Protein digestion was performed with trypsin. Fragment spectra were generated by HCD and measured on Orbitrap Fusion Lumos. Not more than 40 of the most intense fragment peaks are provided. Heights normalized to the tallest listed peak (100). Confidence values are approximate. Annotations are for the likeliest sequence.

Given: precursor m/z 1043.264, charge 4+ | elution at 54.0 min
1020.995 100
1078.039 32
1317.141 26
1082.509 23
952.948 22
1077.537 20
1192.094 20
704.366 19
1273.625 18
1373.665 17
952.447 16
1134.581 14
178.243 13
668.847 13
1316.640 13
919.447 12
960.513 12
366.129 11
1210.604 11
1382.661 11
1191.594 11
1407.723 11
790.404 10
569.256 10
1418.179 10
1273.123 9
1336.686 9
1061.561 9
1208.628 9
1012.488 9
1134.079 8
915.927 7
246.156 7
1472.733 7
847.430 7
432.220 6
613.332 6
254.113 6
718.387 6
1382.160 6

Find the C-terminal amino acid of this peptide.
Arginine, R.

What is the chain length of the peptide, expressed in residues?
Its length is 37 residues.

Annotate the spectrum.
1021.00 (y18++) | 1078.04 (y19++ 13C) | 1317.14 (y23++ 13C) | 1082.51 (y10) | 952.95 (b17++ 13C) | 1077.54 (y19++) | 1192.09 (y21++ 13C) | 704.37 (b13++) | 1273.63 (y22++ 13C) | 1373.67 (y12) | 952.45 (b17++) | 1134.58 (y20++ 13C) | 668.85 (b12++) | 1316.64 (y23++) | 919.45 (y9) | 960.51 (b9) | 366.13 (internal-SYD) | 1210.60 (y11) | 1382.66 (y24++ 13C) | 1191.59 (y21++) | 1407.72 (b13) | 790.40 (y8) | 569.26 (internal-PIEND) | 1273.12 (y22++) | 1336.69 (b12) | 1061.56 (b10) | 1208.63 (b11) | 1012.49 (y18-NH3++) | 1134.08 (y20++) | 915.93 (y16++) | 246.16 (y2) | 1472.73 (y13) | 847.43 (b8) | 432.22 (y4) | 254.11 (b3-H2O) | 718.39 (b7) | 1382.16 (y24++)

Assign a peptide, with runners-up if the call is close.
1) PSSPVLHELTFQAMSYDLLPIENDVYKYETSGIGEAR	0.99

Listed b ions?
b7, b8, b9, b10, b11, b12, b13 and b17.

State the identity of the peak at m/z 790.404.
Peak at m/z 790.404, assigned y8: the last 8 residues (TSGIGEAR), charge 1+.